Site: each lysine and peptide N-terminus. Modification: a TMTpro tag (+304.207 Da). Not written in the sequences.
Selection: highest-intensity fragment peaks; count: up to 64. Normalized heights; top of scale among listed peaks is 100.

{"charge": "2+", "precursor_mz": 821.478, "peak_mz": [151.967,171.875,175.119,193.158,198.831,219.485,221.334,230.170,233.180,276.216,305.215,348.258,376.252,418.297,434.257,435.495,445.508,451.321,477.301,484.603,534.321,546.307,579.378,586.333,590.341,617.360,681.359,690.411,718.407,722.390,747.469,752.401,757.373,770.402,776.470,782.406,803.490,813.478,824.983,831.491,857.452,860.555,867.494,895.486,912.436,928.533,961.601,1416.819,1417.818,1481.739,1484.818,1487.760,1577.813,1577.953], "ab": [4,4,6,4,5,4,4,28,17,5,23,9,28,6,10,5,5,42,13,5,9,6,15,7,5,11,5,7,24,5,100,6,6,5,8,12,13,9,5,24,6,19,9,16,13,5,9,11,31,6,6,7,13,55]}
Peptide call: ATGM(ox)TLPAQK (high, 99%)
Mods: oxidation on M4
Chemical formula: C59[13C]14H126N14[15N]4O21S
Theoretical neutral mass: 1640.9417 Da
Matched intensity: 52%
Bonds covered: 8 of 9
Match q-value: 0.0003
Protein's organism: Mus musculus
Measured neutral mass: 1640.941 Da
Stretches of unproven order: P7-A8
Assignments:
mz,ion
747.469,y_4
451.321,y_1
376.252,b_1
718.407,b_5-CH4SO
831.491,b_6-CH4SO
305.215,cleaved tag
860.555,y_5
895.486,b_6
579.378,y_2
477.301,b_2
782.406,b_5
617.360,b_4-CH4SO
961.601,y_6
867.494,a_6
348.258,a_1
534.321,b_3
546.307,y_7-NH3²⁺
681.359,b_4

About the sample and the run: The biological source of the sample is Mus musculus. Proteolysis: trypsin. The measurements were made on Orbitrap Fusion Lumos.